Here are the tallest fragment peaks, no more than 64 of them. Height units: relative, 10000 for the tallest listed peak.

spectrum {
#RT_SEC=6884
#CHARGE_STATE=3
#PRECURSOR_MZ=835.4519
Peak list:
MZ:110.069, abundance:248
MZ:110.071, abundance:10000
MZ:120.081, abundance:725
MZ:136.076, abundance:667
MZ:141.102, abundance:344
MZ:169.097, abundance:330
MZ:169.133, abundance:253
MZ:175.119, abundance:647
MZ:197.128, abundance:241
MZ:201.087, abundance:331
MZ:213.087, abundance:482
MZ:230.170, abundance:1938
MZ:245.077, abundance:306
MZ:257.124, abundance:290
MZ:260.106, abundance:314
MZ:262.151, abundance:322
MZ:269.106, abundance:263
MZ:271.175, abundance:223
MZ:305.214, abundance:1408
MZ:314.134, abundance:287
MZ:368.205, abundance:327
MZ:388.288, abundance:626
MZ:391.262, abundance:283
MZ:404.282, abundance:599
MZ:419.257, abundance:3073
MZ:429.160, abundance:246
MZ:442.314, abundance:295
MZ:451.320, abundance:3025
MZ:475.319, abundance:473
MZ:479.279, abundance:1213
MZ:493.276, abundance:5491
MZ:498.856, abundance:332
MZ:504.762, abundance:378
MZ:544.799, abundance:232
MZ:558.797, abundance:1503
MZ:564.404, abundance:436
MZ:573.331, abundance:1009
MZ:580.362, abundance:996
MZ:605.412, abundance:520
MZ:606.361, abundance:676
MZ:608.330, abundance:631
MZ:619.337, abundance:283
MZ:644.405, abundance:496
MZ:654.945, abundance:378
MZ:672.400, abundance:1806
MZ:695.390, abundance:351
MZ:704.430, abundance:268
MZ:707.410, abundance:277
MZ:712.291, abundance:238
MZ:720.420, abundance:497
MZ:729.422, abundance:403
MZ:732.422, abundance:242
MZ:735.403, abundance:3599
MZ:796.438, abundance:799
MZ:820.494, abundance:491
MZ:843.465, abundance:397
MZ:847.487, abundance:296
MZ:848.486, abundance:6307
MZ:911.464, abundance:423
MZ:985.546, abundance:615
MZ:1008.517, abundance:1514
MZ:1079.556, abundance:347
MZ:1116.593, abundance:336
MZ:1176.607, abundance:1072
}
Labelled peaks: immonium H = 110.071 | b5 = 848.486 | b6(2+) = 493.276 | b4 = 735.403 | y1 = 451.320 | y6 = 1008.517 | b7(2+) = 558.797 | tag ion = 305.214 | y8 = 1176.607 | y2 = 580.362 | y4 = 796.438 | b3 = 606.361 | b8(2+) = 608.330 | b6 = 985.546 | a5 = 820.494 | internal-PD = 213.087 | b2 = 475.319 | y5 = 911.464 | y6(2+) = 504.762 | y3 = 695.390 | y7 = 1079.556 | internal-PA-28 = 141.102 | b7 = 1116.593 | internal-PA = 169.097 | internal-DE = 245.077 | internal-PDT = 314.134 | a4 = 707.410 | internal-HM = 269.106 | internal-PDTD = 429.160
Suggested sequence: [+304.2071]-GLMELHMVLPAPDTDEK[+304.2071]
Posterior probability: 99%
Chemical formula: C98[13C]14H184N22[15N]4O33S2
Share of listed intensity explained: 68%
Backbone bonds with an ion: 15 of 16
Source protein: Stalled ribosome sensor GCN1 (GCN1, Q92616)
Location: 1105-1121
Organism: Homo sapiens
Residues whose order the peaks leave open: G1-L2

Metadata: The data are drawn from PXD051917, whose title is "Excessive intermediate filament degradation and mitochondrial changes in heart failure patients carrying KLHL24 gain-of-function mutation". Sample species: Homo sapiens. The proteins underwent trypsin digestion. Run on Orbitrap Exploris 480, fragmented with HCD.